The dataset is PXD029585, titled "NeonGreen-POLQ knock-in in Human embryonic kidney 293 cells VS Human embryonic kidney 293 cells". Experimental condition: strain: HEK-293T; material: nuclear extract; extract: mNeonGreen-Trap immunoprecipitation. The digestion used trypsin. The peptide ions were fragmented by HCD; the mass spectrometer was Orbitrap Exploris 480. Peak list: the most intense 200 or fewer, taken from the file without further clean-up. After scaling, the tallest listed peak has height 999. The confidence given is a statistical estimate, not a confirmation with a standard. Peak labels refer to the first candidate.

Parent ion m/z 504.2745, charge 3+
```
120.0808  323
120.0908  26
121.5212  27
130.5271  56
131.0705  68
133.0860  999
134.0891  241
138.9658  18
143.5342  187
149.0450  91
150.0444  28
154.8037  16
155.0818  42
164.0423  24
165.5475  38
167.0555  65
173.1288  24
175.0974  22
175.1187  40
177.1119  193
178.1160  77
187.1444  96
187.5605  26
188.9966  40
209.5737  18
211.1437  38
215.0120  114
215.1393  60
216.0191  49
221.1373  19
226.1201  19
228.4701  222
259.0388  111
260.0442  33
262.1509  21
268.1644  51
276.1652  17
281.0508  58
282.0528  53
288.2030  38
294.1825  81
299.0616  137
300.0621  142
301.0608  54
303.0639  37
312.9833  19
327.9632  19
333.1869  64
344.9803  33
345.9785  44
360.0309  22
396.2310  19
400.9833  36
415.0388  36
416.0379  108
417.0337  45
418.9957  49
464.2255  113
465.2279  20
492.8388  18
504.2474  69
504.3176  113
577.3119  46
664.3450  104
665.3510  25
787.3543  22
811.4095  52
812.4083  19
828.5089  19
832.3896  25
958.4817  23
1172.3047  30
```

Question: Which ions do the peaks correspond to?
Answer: 120.0808 -> immonium F; 175.1187 -> y1; 187.1444 -> a2; 215.1393 -> b2; 226.1201 -> internal-APG; 262.1509 -> y2; 268.1644 -> b3-18; 333.1869 -> y3; 464.2255 -> y4; 465.2279 -> y4+i; 577.3119 -> y5; 664.3450 -> y6; 665.3510 -> y6+i; 811.4095 -> y7; 812.4083 -> y7+i; 958.4817 -> y8

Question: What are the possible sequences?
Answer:
1) TLAPGLFFSLMASR - 99%